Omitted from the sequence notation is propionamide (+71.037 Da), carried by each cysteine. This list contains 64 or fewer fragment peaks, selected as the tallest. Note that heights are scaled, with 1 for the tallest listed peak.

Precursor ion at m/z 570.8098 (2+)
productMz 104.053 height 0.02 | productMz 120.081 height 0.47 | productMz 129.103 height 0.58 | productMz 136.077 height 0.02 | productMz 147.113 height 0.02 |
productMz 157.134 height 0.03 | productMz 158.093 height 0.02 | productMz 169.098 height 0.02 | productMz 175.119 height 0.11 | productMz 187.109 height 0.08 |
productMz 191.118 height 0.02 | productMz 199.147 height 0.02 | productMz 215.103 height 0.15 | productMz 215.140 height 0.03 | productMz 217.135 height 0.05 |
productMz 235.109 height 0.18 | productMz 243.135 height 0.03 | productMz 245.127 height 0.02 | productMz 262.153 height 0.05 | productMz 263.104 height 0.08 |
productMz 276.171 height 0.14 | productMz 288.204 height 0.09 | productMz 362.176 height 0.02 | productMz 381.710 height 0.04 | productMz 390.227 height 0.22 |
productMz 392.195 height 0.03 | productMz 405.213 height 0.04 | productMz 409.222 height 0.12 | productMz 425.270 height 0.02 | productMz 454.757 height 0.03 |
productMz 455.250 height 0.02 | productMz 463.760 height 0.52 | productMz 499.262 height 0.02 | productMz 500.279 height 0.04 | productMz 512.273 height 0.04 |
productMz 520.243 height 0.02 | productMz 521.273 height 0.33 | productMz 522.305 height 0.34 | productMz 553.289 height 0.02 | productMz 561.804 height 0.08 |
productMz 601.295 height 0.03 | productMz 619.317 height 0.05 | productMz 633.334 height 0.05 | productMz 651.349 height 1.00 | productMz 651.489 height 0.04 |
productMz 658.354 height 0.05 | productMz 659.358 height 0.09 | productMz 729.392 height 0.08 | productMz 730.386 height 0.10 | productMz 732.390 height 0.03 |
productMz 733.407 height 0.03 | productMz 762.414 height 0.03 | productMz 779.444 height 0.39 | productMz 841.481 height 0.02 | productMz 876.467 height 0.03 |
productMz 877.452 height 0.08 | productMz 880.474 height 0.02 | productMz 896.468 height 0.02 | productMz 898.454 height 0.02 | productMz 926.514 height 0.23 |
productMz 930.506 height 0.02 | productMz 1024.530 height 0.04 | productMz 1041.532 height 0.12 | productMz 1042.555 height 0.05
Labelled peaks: y1 +R (175.119); y2 +S (262.153); y3 +F (409.222); y4 +L (522.305); y5 +E (651.349); y6 +K (779.444); y6²⁺ (390.227); y7 +F (926.514); y7²⁺ (463.760); y8 +D (1041.532); y8²⁺ (521.273); b2 +VD (215.103); b3 +F (362.176); b5 +KE (619.317); b6 +L (732.390); y1-NH3 (158.093); y2-NH3 (245.127); y3-NH3 (392.195); y5-H2O (633.334); y6-NH3 (762.414); y6-NH3²⁺ (381.710); y7-H2O²⁺ (454.757); y7-NH3²⁺ (455.250); y8-H2O²⁺ (512.273); b5-H2O (601.295); a2 (187.109); prec-H2O²⁺ (561.804); EL-CO internal (215.140); FS internal (235.109); EL internal (243.135); DF internal (263.104); FK internal (276.171); FKE internal (405.213); DFKE internal (520.243); imm. F (120.081)
Possible peptides: {"VDFKELFSR": 0.99}
Elemental formula: C53H81N13O15 | Calculated monoisotopic mass: 1139.5975 Da | Precursor error: +6.6 ppm | Backbone bonds with an ion: 8 of 8 | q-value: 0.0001 | From protein: Small integral membrane protein (SAMN02745219_02203, A0A1M6I550) | Position in protein: 59-67

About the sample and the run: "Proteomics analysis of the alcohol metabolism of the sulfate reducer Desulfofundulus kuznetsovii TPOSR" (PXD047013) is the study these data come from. The specimen is from Desulfofundulus sp. TPOSR. For digestion, trypsin was used. Run on Orbitrap Exploris 480, fragmented with HCD.